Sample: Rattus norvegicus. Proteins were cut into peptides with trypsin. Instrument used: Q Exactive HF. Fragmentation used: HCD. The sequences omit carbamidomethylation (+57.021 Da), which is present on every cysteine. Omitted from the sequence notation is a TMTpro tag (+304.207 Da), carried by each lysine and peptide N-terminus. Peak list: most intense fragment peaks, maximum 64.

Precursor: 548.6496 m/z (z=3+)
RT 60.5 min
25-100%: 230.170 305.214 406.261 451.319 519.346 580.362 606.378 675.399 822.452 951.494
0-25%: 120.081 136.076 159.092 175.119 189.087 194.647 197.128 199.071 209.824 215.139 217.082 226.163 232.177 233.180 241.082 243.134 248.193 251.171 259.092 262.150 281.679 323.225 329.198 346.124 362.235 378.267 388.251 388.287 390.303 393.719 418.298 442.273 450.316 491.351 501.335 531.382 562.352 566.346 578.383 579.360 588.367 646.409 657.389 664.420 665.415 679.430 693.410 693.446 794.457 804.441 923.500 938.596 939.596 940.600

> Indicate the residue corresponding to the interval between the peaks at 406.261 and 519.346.
Measured gap 113.085 versus residue mass 113.084: a match to leucine or isoleucine (L/I).

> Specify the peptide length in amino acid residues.
Length: 9 residues.

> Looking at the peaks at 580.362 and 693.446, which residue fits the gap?
Difference 113.084, in line with leucine or isoleucine (L/I) (residue mass 113.084).

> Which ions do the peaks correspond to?
189.087 → SE-CO internal
199.071 → SE-H2O internal
215.139 → EL-CO internal
217.082 → SE internal
226.163 → y1++
241.082 → EE-H2O internal
243.134 → EL internal
259.092 → EE internal
281.679 → y2-H2O++
305.214 → tag ion
346.124 → SEE internal
378.267 → a1
406.261 → b1
451.319 → y1
491.351 → a2
501.335 → b2-H2O
519.346 → b2
562.352 → y2-H2O
578.383 → a3
580.362 → y2
588.367 → b3-H2O
606.378 → b3
665.415 → a4
675.399 → b4-H2O
693.410 → b4
693.446 → y3
794.457 → a5
804.441 → b5-H2O
822.452 → b5
923.500 → a6
951.494 → b6

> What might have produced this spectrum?
1. TLSSEELEK, almost certain